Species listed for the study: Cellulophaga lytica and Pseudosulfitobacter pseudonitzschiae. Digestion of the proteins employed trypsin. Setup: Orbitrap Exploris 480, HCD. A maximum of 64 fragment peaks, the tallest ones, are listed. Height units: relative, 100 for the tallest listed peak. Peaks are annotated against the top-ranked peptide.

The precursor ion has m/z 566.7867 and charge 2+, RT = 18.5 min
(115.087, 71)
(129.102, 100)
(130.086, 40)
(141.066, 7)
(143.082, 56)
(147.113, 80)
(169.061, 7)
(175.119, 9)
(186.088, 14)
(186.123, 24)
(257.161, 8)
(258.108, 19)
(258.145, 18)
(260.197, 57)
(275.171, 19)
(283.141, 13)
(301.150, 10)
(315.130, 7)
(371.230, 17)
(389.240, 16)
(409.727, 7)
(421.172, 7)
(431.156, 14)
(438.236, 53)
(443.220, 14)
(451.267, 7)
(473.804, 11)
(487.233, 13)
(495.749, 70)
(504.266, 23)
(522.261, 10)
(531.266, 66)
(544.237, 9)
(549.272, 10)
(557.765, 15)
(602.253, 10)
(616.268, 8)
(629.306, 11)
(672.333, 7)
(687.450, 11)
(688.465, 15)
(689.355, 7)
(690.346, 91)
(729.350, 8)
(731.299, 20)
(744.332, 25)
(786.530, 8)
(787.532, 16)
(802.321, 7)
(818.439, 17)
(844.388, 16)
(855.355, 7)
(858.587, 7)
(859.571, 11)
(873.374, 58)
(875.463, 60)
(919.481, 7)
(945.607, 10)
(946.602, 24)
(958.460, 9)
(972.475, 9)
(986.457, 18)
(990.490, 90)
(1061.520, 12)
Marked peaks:
115.087 → a2
129.102 → y1-H2O
130.086 → y1-NH3
143.082 → b2
147.113 → y1
186.123 → int GK
258.108 → b3
260.197 → y2
301.150 → int DGK
315.130 → b4
371.230 → y3-H2O
389.240 → y3
409.727 → y6^2
431.156 → int WDE
438.236 → y7^2
443.220 → b5
487.233 → int DGKW
495.749 → y8^2
504.266 → y4
522.261 → y9-H2O^2
531.266 → y9^2
544.237 → int WDEL
629.306 → b6
672.333 → y5-H2O
690.346 → y5
744.332 → b7
818.439 → y6
873.374 → b8
875.463 → y7
958.460 → a9
972.475 → y8-H2O
986.457 → b9
990.490 → y8
1061.520 → y9
Best match: AADGKWDELK 99%
Calculated mass: 1131.5560 Da
Share of listed intensity explained: 78%
Cleavages seen: 9 of 9
From protein: Small ribosomal subunit protein uS2 (rpsB, F0RC28)
Protein's organism: Cellulophaga lytica
Precursor neutral mass: 1131.559 Da
Termini: one end was not made by the enzyme
Residues the ladder does not order: none